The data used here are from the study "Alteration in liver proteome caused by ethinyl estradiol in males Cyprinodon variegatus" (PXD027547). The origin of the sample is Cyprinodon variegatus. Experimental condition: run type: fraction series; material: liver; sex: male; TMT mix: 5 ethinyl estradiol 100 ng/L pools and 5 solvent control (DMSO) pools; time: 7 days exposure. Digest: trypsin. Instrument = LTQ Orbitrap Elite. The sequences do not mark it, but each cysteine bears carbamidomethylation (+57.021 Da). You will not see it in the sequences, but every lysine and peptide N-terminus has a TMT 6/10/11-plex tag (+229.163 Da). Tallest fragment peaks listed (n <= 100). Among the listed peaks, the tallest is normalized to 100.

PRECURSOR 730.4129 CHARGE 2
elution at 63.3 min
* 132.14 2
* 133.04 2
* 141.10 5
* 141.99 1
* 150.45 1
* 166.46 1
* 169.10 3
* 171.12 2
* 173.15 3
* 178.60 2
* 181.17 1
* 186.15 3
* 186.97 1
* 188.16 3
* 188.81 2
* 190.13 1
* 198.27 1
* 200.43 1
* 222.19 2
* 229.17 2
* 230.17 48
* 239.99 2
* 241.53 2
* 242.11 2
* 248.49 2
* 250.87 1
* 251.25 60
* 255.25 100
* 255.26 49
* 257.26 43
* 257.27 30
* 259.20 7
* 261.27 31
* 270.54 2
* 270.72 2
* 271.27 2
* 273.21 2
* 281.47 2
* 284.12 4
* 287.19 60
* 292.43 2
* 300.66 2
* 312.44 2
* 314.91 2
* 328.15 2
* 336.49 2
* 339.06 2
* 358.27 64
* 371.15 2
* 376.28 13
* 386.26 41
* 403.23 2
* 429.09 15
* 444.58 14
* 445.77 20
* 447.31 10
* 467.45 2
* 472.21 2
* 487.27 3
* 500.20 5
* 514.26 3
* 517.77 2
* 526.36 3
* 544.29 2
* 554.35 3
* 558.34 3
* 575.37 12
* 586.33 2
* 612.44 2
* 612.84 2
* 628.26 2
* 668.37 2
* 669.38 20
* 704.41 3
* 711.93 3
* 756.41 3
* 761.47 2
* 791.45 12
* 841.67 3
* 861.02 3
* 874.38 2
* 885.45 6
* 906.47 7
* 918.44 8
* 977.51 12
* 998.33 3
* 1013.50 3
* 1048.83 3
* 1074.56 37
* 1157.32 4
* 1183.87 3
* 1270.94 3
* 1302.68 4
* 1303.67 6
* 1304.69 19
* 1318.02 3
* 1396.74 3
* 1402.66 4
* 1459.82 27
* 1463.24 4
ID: GVPADSEQAK, confident, 99%
PTMs: only the fixed ones
Formula: C57[13C]8H108N14[15N]2O21
Error: +1.9 ppm
Intensity explained: 43%
Taxon: Cyprinodon variegatus
Observed mass: 1458.811 Da
Order not fixed by the main ion series: none
Annotated peaks: 376.28 [y1]; 447.31 [y2]; 575.37 [y3]; 704.41 [y4]; 791.45 [y5]; 906.47 [y6]; 977.51 [y7]; 1074.56 [y8]; 287.19 [b1]; 386.26 [b2]; 554.35 [b4]; 669.38 [b5]; 756.41 [b6]; 885.45 [b7]; 1013.50 [b8]; 558.34 [y3-NH3]; 259.20 [a1]; 358.27 [a2]; 526.36 [a4]; 1459.82 [p]; 284.12 [internal PAD]; 371.15 [internal PADS]; 500.20 [internal PADSE]; 628.26 [internal PADSEQ]; 230.17 [whole tag]